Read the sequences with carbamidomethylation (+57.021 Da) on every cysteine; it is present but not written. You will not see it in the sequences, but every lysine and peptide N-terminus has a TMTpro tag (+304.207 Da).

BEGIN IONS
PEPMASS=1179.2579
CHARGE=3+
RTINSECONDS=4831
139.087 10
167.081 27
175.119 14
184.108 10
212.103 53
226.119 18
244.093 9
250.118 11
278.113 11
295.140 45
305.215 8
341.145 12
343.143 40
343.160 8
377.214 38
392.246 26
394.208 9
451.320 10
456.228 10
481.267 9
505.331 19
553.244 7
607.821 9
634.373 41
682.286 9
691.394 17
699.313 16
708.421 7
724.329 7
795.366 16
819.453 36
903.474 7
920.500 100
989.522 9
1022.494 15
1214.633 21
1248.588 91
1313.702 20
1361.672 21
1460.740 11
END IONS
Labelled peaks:
mz,ion
175.12,y1 +R
377.21,y3 +TT
724.33,y6 +MTD
795.37,y7 +A
1022.49,y9 +NL
1248.59,y11 +PE
1361.67,y12 +I
1460.74,y13 +V
392.25,b1 +S
505.33,b2 +L
634.37,b3 +E
691.39,b4 +G
819.45,b5 +Q
989.52,b7-CH4SO
1214.63,b9-CH4SO
1313.70,b10-CH4SO
184.11,int(PN-CO)
212.10,int(PN)
226.12,int(PQ)
244.09,int(NE)
341.15,int(PEN)
343.14,int(PNM)
343.16,int(NEV)
456.23,int(PNML)
699.31,int(PNMLNE)
305.22,cleaved tag
Plausible peptides:
  SLEGQM[+15.9949]SPQVPNMLNEVIPENLAMTDTTR (prob. 65%)
  SLEGQMSPQVPNM[+15.9949]LNEVIPENLAMTDTTR (prob. 25%)
The peaks do not settle the modification site.
From protein: Reticulon-3 (Rtn3, Q6RJR6); Protein positions: 508-536; Measured neutral mass: 3534.752 Da

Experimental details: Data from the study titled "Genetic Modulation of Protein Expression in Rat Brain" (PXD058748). The material is from Rattus norvegicus. Sample conditions: material: whole brain. Proteins were proteolysed with trypsin. MS/MS on Orbitrap Fusion, fragmentation by HCD.